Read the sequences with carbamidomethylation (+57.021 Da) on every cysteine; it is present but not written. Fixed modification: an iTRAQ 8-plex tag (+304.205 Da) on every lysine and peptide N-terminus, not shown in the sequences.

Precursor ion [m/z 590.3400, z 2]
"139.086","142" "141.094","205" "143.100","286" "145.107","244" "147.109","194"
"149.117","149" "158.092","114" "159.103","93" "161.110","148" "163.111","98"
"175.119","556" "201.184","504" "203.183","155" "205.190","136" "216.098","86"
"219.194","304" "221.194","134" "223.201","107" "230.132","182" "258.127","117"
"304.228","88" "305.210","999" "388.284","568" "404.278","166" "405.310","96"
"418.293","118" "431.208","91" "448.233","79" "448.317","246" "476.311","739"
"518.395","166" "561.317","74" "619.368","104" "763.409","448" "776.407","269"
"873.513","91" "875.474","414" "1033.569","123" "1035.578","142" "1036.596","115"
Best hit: VSQLCLR (prob. 0.98)
PTMs: only the fixed ones
Elemental formula: C43[13C]7H90N15[15N]O14S
Calculated monoisotopic mass: 1178.6748 Da
Precursor mass error: -7.9 ppm
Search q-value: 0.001
Measured neutral mass: 1178.665 Da
Peaks accounted for: y1-NH3 at 158.092, y1 at 175.119, intact tag at 305.210, b1 at 404.278, y3-NH3 at 431.208, y3 at 448.233, y4 at 561.317, b3 at 619.368, y6 at 776.407

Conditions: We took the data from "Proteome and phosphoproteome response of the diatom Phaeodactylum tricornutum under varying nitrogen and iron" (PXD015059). organism=Phaeodactylum tricornutum. The digestion used trypsin. The instrument was LTQ Orbitrap Velos.